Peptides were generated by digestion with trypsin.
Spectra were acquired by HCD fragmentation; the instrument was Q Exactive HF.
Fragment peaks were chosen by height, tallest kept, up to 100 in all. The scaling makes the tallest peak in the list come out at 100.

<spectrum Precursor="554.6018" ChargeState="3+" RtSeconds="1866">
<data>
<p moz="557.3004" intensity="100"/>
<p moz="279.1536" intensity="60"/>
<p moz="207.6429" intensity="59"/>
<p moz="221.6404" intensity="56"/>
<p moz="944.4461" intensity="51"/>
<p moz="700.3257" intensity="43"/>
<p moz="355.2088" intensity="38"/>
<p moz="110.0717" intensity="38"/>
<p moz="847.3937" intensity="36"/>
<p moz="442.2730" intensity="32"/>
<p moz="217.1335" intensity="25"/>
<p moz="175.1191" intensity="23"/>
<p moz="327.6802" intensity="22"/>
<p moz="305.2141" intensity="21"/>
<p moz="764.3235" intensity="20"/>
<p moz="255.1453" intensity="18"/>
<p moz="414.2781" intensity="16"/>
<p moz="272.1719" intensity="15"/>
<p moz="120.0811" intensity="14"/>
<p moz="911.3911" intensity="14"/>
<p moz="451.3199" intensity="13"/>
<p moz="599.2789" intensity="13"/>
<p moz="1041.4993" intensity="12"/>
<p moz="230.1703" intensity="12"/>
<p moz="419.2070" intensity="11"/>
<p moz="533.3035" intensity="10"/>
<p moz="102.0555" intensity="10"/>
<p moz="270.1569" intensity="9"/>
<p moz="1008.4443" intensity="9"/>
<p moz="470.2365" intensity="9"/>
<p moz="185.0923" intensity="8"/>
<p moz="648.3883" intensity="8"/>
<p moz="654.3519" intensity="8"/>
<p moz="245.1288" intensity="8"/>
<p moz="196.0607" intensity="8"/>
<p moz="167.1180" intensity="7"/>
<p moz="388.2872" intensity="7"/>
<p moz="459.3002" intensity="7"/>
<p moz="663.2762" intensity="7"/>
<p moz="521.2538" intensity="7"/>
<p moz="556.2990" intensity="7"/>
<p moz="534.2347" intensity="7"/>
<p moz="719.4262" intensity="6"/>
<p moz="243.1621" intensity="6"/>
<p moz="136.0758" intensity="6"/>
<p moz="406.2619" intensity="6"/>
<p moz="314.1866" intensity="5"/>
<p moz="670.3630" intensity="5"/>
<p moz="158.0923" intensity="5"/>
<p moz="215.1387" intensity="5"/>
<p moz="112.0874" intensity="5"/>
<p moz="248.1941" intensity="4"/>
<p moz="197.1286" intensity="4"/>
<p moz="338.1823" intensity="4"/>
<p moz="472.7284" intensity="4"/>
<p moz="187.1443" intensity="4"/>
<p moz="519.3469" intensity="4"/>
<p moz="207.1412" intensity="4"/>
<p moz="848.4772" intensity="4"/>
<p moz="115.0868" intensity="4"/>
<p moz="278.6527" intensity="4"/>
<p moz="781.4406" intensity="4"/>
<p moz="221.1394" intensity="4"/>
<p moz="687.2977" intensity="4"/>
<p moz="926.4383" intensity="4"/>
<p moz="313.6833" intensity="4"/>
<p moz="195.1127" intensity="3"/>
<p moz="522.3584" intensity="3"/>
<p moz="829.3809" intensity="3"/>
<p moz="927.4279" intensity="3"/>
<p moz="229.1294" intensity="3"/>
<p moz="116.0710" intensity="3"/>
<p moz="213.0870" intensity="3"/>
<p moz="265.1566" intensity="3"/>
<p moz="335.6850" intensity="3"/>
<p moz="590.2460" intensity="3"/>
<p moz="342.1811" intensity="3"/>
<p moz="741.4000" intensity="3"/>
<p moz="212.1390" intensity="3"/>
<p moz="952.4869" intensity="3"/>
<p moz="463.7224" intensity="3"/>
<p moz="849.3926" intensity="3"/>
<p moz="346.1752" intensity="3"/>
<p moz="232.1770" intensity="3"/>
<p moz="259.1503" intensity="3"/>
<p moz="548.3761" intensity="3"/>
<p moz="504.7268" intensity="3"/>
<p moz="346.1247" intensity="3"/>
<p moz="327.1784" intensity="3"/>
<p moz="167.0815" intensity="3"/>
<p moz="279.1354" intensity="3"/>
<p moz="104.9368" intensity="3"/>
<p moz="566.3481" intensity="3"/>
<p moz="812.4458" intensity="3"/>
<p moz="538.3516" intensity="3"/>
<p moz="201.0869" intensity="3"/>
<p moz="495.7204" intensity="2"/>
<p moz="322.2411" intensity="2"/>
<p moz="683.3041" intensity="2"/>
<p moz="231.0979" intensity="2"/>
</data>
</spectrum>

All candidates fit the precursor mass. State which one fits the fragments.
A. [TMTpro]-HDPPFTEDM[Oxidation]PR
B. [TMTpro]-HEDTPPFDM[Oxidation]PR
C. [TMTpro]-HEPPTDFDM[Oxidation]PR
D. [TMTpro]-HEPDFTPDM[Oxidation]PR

A = [TMTpro]-HDPPFTEDM[Oxidation]PR. Matched b and y ions stand at 15 for A, 6 for B, 6 for C and 6 for D.

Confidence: secure, 99%
Interpreted peaks: 102.0555 -> immonium E; 110.0717 -> immonium H; 112.0874 -> immonium R-NH3; 120.0811 -> immonium F; 158.0923 -> y1-NH3; 167.1180 -> internal-PP-CO; 175.1191 -> y1; 185.0923 -> internal-DP-CO; 195.1127 -> internal-PP; 213.0870 -> internal-DP; 217.1335 -> internal-PF-CO; 221.6404 -> b1++; 231.0979 -> internal-TE; 245.1288 -> internal-PF; 255.1453 -> y2-NH3; 272.1719 -> y2; 279.1536 -> b2++; 305.2141 -> tag ion; 327.6802 -> b3++; 342.1811 -> internal-PPF; 346.1247 -> internal-TED; 346.1752 -> internal-PFT; 355.2088 -> y3-CH4SO; 414.2781 -> a1; 419.2070 -> y3; 442.2730 -> b1; 470.2365 -> y4-CH4SO; 472.7284 -> y8-CH4SO++; 495.7204 -> y8-H2O++; 504.7268 -> y8++; 534.2347 -> y4; 557.3004 -> b2; 590.2460 -> internal-PFTED; 599.2789 -> y5-CH4SO; 654.3519 -> b3; 663.2762 -> y5; 687.2977 -> internal-PPFTED; 700.3257 -> y6-CH4SO; 764.3235 -> y6; 847.3937 -> y7-CH4SO; 911.3911 -> y7; 944.4461 -> y8-CH4SO; 1008.4443 -> y8; 1041.4993 -> y9-CH4SO
Another precursor seems to contribute: [TMTpro]-TIEAEAAHGTVTR [z=3] - 519.3469 -> b2; 533.3035 -> y5; 648.3883 -> b3; 670.3630 -> y6; 719.4262 -> b4; 741.4000 -> y7